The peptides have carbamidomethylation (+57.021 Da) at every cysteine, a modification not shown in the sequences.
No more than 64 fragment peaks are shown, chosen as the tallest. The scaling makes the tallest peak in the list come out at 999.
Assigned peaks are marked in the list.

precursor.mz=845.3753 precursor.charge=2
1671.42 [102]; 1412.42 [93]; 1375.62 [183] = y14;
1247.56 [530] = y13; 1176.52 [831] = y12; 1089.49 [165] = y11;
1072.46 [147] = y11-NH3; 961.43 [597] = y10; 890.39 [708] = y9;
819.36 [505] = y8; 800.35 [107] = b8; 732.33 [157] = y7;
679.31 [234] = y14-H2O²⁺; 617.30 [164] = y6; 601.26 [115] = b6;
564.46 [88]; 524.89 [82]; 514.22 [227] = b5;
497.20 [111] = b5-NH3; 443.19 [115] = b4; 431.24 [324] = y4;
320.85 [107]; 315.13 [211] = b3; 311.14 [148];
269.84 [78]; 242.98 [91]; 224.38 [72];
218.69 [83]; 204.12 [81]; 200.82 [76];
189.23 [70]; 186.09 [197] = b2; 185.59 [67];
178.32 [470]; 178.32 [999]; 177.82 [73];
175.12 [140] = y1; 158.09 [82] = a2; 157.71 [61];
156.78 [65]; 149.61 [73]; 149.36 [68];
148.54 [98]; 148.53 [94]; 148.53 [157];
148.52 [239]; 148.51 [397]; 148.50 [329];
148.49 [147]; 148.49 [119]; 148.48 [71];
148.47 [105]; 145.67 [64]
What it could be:
* NAEQASQAASDADGQAR, almost certain, 99%
Elemental formula: C64H104N24O30 | Precursor mass error: +0.6 ppm | Share of listed intensity explained: 55% | Bond coverage: 12 of 16 | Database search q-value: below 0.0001 | Measured neutral mass: 1688.736 Da | Residues the ladder does not order: N1-A2, A12-D13, G14-A16

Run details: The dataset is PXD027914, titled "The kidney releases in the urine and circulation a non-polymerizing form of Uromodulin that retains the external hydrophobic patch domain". Conditions of this sample: organism: Homo sapiens; method: Orbitrap Fusion Lumos, trypsin digest, EThcD. Enzyme: trypsin. Spectra were acquired by HCD fragmentation.